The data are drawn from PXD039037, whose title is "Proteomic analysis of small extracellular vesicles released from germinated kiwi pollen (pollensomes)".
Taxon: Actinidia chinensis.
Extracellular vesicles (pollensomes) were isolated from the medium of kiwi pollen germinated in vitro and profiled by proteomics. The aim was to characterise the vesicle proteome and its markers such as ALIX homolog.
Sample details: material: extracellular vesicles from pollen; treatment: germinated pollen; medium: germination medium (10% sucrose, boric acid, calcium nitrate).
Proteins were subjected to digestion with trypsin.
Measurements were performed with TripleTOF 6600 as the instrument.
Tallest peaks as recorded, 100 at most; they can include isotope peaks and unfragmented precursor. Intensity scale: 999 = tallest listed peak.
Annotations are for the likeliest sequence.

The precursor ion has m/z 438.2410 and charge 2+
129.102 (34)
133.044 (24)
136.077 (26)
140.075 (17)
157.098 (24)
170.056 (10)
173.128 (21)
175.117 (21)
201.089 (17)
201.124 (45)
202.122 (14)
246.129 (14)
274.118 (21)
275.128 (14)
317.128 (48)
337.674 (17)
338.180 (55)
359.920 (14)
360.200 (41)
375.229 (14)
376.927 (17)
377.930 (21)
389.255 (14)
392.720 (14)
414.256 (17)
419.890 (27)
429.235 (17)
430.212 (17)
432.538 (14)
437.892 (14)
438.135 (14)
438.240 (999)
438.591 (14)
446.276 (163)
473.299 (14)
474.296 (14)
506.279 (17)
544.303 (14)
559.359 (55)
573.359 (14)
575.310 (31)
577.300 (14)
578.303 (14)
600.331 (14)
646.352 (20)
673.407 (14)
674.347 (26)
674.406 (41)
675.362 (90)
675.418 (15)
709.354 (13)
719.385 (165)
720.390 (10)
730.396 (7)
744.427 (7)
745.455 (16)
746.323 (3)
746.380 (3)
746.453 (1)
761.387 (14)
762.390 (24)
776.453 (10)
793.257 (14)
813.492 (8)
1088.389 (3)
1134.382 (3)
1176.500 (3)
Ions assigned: y1 +R 175.117 | y3 +IT 389.255 | y4 +G 446.276 | y5 +I 559.359 | y6 +C[Carbamidomethyl] 719.385 | y6^2 360.200 | b2 +GV 157.098 | b3 +C[Carbamidomethyl] 317.128 | b4 +I 430.212 | b6 +GI 600.331 | a2 129.102 | parent-H2O^2 429.235 | imm. C(cam) 133.044 | y6+i 720.390
Peptide call: GVC[Carbamidomethyl]IGITR
Estimated confidence: 99%
Also possible: none
Chemical formula: C36H66N12O11S | Theoretical neutral mass: 874.4695 Da | Error: -2.3 ppm | Explained intensity: 25% | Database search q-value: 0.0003 | Protein match: glycerol kinase (CEY00_Acc17879, A0A2R6QG25) | Taxon: Actinidia chinensis | Precursor neutral mass: 874.467 Da | Residues the ladder does not order: G1-V2